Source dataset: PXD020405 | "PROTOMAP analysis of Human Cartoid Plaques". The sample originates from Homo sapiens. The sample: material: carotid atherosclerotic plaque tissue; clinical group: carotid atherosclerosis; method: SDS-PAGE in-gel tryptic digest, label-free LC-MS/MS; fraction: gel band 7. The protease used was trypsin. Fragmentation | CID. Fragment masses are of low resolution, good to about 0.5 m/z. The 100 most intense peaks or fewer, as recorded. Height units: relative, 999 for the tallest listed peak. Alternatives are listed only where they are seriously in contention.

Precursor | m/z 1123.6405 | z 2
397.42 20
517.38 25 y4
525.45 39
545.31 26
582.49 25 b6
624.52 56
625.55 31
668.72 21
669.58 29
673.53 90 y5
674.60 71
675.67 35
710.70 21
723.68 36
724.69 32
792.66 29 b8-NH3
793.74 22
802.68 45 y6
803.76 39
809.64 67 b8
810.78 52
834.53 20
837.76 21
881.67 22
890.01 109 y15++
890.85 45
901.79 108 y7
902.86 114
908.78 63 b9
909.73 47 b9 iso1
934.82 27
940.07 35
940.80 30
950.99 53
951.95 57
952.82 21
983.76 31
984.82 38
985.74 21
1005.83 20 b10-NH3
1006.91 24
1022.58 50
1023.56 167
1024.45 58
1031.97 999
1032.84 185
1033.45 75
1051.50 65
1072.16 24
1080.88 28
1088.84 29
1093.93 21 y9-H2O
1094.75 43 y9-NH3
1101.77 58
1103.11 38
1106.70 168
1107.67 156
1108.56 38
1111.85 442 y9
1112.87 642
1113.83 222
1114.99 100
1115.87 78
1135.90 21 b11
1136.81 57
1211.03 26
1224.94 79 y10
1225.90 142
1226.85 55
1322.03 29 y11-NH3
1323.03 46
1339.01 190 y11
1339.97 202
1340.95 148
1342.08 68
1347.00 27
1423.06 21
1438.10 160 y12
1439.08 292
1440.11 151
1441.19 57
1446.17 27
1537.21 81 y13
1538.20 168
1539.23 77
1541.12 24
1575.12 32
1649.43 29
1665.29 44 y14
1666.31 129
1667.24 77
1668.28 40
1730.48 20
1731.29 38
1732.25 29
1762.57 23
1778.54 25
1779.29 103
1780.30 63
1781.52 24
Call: GQPSVLQVVNLPIVERPVC[Propionamide]K, 65%
Observed mass: 2245.266 Da